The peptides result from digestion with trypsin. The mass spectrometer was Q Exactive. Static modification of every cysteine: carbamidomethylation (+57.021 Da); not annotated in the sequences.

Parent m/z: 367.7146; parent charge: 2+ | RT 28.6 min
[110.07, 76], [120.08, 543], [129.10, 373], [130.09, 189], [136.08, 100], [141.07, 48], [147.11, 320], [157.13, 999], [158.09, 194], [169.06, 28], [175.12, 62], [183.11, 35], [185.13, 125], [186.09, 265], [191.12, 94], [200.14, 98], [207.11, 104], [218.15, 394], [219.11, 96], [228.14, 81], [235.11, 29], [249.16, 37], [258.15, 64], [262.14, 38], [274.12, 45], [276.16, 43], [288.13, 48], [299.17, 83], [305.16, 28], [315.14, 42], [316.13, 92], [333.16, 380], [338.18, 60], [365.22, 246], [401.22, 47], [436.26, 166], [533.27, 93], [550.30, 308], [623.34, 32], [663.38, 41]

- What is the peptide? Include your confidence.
  1. ALNAFAK	0.99

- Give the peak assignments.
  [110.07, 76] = ?, [120.08, 543] = Imm-F, [129.10, 373] = y1-H2O, [130.09, 189] = y1-NH3, [136.08, 100] = ?, [141.07, 48] = ?, [147.11, 320] = y1, [157.13, 999] = a2, [158.09, 194] = internal NA-CO, [169.06, 28] = ?, [175.12, 62] = ?, [183.11, 35] = ?, [185.13, 125] = b2, [186.09, 265] = internal NA, [191.12, 94] = internal AF-CO, [200.14, 98] = y2-H2O, [207.11, 104] = ?, [218.15, 394] = y2, [219.11, 96] = internal AF, [228.14, 81] = internal LN, [235.11, 29] = ?, [249.16, 37] = ?, [258.15, 64] = ?, [262.14, 38] = ?, [274.12, 45] = ?, [276.16, 43] = ?, [288.13, 48] = ?, [299.17, 83] = b3, [305.16, 28] = ?, [315.14, 42] = ?, [316.13, 92] = ?, [333.16, 380] = internal NAF, [338.18, 60] = ?, [365.22, 246] = y3, [401.22, 47] = ?, [436.26, 166] = y4, [533.27, 93] = y5-NH3, [550.30, 308] = y5, [623.34, 32] = ?, [663.38, 41] = y6

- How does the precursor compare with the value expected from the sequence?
  Calculated m/z 367.7134 implies an error of +3.2 ppm.

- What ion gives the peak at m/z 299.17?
  Ion b3 is the peak at m/z 299.17: the first 3 residues (ALN), charge 1+.